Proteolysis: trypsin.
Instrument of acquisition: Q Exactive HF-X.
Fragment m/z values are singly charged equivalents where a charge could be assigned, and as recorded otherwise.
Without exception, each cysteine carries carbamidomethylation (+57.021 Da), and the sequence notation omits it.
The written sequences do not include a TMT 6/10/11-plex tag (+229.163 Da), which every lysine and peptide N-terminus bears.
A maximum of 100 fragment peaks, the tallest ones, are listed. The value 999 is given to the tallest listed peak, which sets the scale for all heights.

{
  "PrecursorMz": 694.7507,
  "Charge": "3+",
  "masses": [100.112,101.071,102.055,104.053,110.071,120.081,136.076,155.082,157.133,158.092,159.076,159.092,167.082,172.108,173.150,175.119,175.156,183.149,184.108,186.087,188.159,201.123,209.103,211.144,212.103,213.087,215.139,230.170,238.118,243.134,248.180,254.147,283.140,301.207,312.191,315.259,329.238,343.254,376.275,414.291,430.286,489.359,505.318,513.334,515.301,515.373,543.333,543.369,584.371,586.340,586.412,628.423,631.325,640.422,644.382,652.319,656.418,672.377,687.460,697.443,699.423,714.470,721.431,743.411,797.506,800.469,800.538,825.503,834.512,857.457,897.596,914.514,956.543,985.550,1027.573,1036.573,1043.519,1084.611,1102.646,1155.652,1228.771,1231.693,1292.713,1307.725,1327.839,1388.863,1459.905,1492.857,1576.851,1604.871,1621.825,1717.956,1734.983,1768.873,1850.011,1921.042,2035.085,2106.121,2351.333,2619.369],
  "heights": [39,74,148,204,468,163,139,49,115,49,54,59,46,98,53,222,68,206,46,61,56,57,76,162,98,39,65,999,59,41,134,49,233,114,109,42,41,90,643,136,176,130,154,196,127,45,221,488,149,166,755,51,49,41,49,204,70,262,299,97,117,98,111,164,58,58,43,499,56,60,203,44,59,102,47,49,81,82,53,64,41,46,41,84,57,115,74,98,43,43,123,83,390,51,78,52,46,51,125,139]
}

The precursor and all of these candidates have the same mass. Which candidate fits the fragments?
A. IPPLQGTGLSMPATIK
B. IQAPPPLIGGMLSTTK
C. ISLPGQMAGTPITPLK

Candidate C, ISLPGQMAGTPITPLK. b and y ions with a match: 4 for A, 2 for B and 14 for C.

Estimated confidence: 99%
Annotated peaks: 101.071 immonium Q; 104.053 immonium M; 230.170 cleaved tag; 283.140 PGQ internal; 312.191 TPI internal; 315.259 a1; 343.254 b1; 376.275 y1; 430.286 b2; 489.359 y2; 515.373 a3; 543.369 b3; 586.412 y3; 640.422 b4; 687.460 y4; 697.443 b5; 797.506 a6; 800.538 y5; 825.503 b6; 897.596 y6; 956.543 b7; 1027.573 b8; 1576.851 b14-NH3